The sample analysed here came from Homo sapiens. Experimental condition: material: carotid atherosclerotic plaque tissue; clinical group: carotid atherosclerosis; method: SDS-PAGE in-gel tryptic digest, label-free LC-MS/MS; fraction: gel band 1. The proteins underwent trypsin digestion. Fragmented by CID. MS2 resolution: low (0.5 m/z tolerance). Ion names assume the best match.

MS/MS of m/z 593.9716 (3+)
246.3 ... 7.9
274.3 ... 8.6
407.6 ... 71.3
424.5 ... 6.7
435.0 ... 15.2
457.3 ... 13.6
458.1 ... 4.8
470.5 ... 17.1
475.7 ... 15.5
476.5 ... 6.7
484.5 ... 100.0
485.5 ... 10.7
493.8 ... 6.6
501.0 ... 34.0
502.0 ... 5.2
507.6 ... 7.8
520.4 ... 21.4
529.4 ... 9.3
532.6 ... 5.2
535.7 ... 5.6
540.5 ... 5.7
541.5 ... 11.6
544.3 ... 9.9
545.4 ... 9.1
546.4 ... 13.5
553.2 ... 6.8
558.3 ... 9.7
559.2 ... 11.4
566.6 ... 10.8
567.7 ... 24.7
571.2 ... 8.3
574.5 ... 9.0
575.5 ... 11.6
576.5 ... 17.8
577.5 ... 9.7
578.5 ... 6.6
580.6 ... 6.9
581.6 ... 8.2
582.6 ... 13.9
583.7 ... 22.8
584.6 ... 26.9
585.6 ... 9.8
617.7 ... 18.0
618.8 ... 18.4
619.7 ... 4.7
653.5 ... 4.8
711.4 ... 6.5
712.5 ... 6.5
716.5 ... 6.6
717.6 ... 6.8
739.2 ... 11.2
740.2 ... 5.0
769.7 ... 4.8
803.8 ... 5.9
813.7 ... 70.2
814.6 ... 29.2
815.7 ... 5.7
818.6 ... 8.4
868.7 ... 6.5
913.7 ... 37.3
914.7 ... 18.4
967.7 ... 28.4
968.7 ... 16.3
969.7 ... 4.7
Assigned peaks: 546.4 y4, 617.7 y5 +A, 716.5 y6 +V, 813.7 y7 +P, 407.6 y7++, 544.3 b5, 868.7 b8 +PQV, 435.0 b8++, 967.7 b9 +V, 484.5 b9++, 582.6 b11++ +PV, 653.5 b13++ +AA, 803.8 b15++ +D[Carbamidomethyl]Q, 529.4 y4-NH3, 475.7 b9-H2O++ or y3, 814.6 y7 13C, 968.7 b9 13C
Peptide call: DKDGQPQVVPVAAD[Carbamidomethyl]QR
Assignment confidence: 90%
Precursor mass error: +1.0 ppm
Explained intensity: 45%
Bonds covered: 8 of 15
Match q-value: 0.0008
Organism: Homo sapiens